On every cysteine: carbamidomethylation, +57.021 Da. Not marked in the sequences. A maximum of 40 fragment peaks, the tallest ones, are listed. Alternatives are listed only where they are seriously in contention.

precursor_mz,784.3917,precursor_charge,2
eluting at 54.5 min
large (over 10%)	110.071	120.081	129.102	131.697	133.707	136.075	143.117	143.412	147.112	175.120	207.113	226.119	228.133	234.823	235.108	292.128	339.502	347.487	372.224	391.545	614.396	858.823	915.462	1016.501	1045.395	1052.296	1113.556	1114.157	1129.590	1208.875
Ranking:
  AYGFITSDNLNPQK (confidence 99%)
Mods: none | Error: +0.7 ppm | Share of listed intensity explained: 65% | Protein match: Probable L-asparaginase (ansA, Q9ZLB9) | Species: Helicobacter pylori | Measured neutral mass: 1566.769 Da
Matched peaks: 1016.501 -> y9 | 207.113 -> a2 | 372.224 -> y3 | 235.108 -> b2 | 136.075 -> immonium Y | 292.128 -> b3 | 120.081 -> immonium F | 226.119 -> int(PQ) | 1129.590 -> y10 | 915.462 -> y8 | 129.102 -> y1-18 | 147.112 -> y1 | 228.133 -> int(NL)

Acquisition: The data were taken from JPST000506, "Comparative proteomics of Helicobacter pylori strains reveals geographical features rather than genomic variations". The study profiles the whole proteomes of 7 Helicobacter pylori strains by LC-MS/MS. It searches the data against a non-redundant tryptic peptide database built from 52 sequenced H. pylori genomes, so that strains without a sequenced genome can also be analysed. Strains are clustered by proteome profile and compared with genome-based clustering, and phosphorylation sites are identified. Protease for the digest: trypsin.